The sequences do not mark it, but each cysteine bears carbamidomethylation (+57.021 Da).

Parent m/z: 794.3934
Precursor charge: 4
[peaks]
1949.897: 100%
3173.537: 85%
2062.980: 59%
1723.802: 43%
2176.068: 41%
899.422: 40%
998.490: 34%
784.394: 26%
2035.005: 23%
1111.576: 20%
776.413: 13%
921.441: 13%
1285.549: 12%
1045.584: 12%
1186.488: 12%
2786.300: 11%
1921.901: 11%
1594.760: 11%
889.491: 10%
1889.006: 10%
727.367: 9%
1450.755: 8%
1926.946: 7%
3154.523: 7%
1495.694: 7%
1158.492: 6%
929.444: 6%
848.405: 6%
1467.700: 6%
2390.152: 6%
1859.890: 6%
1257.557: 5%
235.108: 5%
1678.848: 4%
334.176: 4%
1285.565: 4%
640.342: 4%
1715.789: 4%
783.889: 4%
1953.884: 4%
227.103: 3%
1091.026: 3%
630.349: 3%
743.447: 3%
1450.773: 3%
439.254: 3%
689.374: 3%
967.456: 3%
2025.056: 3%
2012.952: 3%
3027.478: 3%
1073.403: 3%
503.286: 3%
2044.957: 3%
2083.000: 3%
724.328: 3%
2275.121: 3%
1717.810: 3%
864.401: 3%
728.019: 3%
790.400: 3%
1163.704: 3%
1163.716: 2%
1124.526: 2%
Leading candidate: YAVICQENGLVPIVEPEILVDGSHDIEK, carrying a potassium ion in place of a proton (+37.956 Da) at an undetermined site (90%)
Annotation: 227.103 is int(EP); 235.108 is b2; 334.176 is b3; 439.254 is int(PIVE); 1073.403 is b9; 1158.492 is a10; 1186.488 is b10; 1257.557 is a11; 1285.565 is b11; 1467.700 is a13; 1495.694 is b13; 1594.760 is b14; 1723.802 is b15; 1921.901 is a17; 1949.897 is b17; 2044.957 is b18-H2O; 2062.980 is b18; 2176.068 is b19; 2275.121 is b20; 2390.152 is b21; 2786.300 is b25

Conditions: Source species: Arabidopsis thaliana. Conditions of this sample: strain: Col-0; material: root; treatment: biotin 150 µM, 1 h; extract: streptavidin pull-down of biotinylated proteins. The digestion used trypsin. Source instrument: Q Exactive HF. Multiply charged fragments may be listed at their singly charged m/z, since the data were charge-deconvoluted.